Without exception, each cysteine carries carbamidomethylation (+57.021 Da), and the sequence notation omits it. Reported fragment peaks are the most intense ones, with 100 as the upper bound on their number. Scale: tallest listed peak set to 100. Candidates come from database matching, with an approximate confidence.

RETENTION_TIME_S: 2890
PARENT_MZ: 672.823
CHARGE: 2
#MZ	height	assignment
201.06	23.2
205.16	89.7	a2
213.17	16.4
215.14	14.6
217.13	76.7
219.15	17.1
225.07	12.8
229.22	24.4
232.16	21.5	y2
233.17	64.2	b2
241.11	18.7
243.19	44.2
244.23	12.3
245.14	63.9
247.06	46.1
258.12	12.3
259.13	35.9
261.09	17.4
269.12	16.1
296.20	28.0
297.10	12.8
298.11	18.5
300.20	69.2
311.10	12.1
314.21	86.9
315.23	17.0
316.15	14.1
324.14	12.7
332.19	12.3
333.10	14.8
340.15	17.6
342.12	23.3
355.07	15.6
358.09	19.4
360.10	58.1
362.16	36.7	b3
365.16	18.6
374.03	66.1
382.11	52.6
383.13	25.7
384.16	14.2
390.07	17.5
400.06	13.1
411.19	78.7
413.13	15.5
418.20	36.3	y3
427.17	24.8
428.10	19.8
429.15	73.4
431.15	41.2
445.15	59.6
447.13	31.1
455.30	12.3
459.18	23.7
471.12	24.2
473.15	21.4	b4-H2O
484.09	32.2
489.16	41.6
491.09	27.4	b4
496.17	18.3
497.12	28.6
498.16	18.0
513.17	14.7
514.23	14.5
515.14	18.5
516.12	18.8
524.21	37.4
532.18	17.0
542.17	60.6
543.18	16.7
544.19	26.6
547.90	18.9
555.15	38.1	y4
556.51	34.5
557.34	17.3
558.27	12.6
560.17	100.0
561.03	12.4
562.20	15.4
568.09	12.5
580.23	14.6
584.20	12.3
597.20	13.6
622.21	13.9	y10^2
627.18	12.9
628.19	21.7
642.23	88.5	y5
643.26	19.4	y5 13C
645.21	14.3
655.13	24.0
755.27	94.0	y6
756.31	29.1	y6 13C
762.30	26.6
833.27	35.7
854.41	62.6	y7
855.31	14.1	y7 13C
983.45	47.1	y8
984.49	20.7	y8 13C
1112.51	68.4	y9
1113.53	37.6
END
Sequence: TMEEVLSHWGR
Match confidence: very strong
Monoisotopic mass: 1343.6292 Da
Backbone bonds with an ion: 9 of 10
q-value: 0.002
Source protein: ATP-dependent dethiobiotin synthetase BioD (bioD, P53558)
Observed mass: 1343.631 Da
Peptide ends: one end was not made by the enzyme

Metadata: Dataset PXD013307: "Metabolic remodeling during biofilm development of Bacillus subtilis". The sample under study is from Bacillus subtilis subsp. subtilis NCIB 3610 = ATCC 6051 = DSM 10. Sample conditions: strain: NCIB 3610; material: pellicle biofilm cells; time: 28 h. Protease: trypsin. Which fragmentation method? HCD. Expect fragment mass errors of up to 0.5 m/z.